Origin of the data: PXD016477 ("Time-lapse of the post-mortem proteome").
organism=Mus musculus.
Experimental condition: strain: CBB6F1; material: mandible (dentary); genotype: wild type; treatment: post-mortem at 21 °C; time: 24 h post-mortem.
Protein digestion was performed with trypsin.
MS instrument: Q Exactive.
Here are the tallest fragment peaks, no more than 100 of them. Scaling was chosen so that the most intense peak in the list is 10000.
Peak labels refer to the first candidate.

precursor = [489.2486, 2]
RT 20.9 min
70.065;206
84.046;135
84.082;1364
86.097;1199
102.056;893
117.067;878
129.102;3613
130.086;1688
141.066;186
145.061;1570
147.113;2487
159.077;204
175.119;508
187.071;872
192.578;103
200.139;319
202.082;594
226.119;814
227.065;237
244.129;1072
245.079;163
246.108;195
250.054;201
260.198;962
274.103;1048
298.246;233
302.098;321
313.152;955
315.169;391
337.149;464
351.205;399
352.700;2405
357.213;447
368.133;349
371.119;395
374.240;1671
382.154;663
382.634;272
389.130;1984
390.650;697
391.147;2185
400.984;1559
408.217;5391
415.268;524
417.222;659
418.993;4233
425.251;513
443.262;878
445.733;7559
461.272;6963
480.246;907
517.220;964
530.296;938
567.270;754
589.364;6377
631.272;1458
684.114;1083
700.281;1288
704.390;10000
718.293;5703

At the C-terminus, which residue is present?
Lysine, symbol K.

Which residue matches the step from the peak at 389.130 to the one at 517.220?
gap=128.090; residue=lysine (K); residue mass=128.095

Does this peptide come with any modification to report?
Negative.

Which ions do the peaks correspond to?
imm E-H2O: 84.046
imm K-NH3: 84.082
imm L/I: 86.097
imm E: 102.056
a2: 117.067
y1-H2O: 129.102
y1-NH3: 130.086
b2: 145.061
y1: 147.113
internal-GE-CO: 159.077
internal-GE: 187.071
internal-SN: 202.082
internal-ED-H2O: 227.065
internal-DK: 244.129
internal-ED: 245.079
a3: 246.108
y2: 260.198
b3: 274.103
internal-GED: 302.098
y6++: 352.700
y3-NH3: 357.213
b4-H2O: 371.119
y3: 374.240
b4: 389.130
y7-H2O++: 408.217
y7++: 417.222
y4-H2O: 443.262
y8++: 445.733
y4: 461.272
precursor-H2O++: 480.246
b5: 517.220
y5: 589.364
y6: 704.390
b7: 718.293

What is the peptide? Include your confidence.
SGEDKSNIK
How sure: 0.99